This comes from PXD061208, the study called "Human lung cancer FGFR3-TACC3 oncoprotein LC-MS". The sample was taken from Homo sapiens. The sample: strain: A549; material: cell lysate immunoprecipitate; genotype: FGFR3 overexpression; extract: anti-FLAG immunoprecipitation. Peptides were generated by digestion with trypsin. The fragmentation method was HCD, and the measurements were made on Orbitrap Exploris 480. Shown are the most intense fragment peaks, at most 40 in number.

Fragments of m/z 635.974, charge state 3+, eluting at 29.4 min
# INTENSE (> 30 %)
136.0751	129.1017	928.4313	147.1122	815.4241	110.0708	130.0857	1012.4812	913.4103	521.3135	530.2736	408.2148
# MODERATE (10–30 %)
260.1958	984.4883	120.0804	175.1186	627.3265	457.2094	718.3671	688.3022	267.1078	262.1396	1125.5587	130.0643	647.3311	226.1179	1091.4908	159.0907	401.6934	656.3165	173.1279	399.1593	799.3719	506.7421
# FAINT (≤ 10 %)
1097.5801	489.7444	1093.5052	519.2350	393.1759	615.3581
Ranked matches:
#1 IRMEPWDYPAKQEDK, almost certain, 99%
Mods: none; Chemical formula: C85H128N22O26S; Calculated mass: 1904.9091 Da; Share of listed intensity explained: 60%; Backbone bonds with an ion: 10 of 14; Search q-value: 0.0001; Observed mass: 1904.900 Da; Order taken from the database: I1-E4, Q12-E13
Peak annotations: {"imm Y": 136.0751, "y(1)-H2O": 129.1017, "b(7)": 928.4313, "y(1)": 147.1122, "y(7)": 815.4241, "y(1)-NH3": 130.0857, "b(4)": 530.2736, "y(7)(2+)": 408.2148, "b(5)": 627.3265, "y(6)": 718.3671, "y(2)": 262.1396, "y(5)": 647.3311, "b(8)": 1091.4908, "imm W": 159.0907, "y(8)(2+)": 489.7444, "y(9)": 1093.5052, "y(4)": 519.2350}